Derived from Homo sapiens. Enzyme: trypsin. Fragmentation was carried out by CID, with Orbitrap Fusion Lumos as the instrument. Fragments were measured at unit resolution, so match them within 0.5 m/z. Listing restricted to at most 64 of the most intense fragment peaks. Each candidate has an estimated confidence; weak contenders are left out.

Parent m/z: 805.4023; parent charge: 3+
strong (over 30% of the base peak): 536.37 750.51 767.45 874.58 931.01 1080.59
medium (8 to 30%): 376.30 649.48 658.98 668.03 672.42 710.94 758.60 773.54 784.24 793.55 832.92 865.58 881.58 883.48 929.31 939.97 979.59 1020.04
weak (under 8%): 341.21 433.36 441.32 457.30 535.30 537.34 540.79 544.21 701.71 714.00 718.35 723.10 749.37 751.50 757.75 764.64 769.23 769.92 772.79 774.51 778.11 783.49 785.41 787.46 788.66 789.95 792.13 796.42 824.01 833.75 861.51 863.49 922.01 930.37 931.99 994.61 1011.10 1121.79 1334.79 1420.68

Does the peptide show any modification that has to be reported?
Yes. What should be reported: a TMT 6/10/11-plex tag on the N-terminus, carbamidomethylation on C5, oxidation on M6, carbamidomethylation on C15 and a TMT 6/10/11-plex tag on K16.

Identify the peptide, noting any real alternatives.
[TMT6plex]-NISQC[Carbamidomethyl]M[Oxidation]TPDQLMTLC[Carbamidomethyl]K[TMT6plex]
Certainty: 0.99

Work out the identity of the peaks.
376.30 y(1)
441.32 y(5)^2+
457.30 b(2)
536.37 y(2)
537.34 y(2) M+1
649.48 y(3)
658.98 y(9)-H2O^2+
668.03 y(9)^2+
672.42 b(4)
710.94 b(10)^2+
750.51 y(4)
751.50 y(4) M+1
758.60 b(11)-H2O^2+
767.45 b(11)^2+
792.13 y(11)^2+
824.01 b(12)-H2O^2+
832.92 b(12)^2+
874.58 b(13)-H2O^2+
881.58 y(5)
883.48 b(13)^2+
931.01 b(14)-H2O^2+
939.97 b(14)^2+
979.59 b(6) or y(14)^2+
994.61 y(6)
1011.10 b(15)-H2O^2+
1020.04 b(15)^2+
1080.59 b(7)
1334.79 y(9)
1420.68 b(10)

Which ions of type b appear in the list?
b2, b4, b7, b10, b11, b12, b13, b14 and b15.

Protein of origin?
HEAT repeat-containing protein 3 (HEATR3, Q7Z4Q2), residues 530 to 545.

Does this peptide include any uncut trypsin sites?
No missed cleavages.

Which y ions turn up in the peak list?
y1, y2, y3, y4, y5, y6, y9 and y11.